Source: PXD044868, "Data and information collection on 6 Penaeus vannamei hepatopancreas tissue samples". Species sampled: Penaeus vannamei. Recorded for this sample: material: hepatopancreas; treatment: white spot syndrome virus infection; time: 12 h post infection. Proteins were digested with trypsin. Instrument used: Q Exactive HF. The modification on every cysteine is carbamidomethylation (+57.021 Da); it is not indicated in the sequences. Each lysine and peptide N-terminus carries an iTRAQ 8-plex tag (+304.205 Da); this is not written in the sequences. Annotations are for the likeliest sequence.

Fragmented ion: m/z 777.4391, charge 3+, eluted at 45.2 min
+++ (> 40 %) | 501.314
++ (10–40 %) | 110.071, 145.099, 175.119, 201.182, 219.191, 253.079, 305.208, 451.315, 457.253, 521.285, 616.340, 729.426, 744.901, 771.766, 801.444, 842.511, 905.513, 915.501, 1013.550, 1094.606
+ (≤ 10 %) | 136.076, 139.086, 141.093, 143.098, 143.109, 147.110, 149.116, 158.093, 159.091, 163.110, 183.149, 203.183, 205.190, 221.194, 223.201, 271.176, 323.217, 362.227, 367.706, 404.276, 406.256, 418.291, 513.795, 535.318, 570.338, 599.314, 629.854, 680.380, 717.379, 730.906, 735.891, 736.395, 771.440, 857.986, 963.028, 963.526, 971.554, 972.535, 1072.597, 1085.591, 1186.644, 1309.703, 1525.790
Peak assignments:
158.093  y_1-NH3+
175.119  y_1+
271.176  y_2-NH3+
367.706  b_4++
406.256  b_1+
501.314  y_5+
521.285  b_2+
599.314  y_6-NH3+
616.340  y_6+
629.854  b_9++
680.380  b_10++
717.379  b_4-NH3+
729.426  y_7+
735.891  b_11-H2O++
736.395  b_11-NH3++
744.901  b_11++
771.440  prec-H2O+++
771.766  prec-NH3+++
801.444  b_12++
842.511  y_8+
857.986  b_13++
905.513  y_17++
915.501  b_14++
963.028  y_18++
963.526  y_18++ iso1
971.554  y_9+
1072.597  y_10+
1186.644  y_11+
Ranking:
1) TDGRPLSLNTEILN[Deamidated]GGVLR (confidence 0.99)
Mods: deamidation on N14
Elemental formula: C93[13C]7H172N29[15N]O33
Calculated mass: 2329.2908 Da
Share of listed intensity explained: 58%
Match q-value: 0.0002
Protein match: Putative basement membrane-specific heparan sulfate proteoglycan core protein isoform X11 (C7M84_005268, A0A3R7SUV3)
Location: 1034-1052
Residues the ladder does not order: G3-R4, P5-L8, G15-L18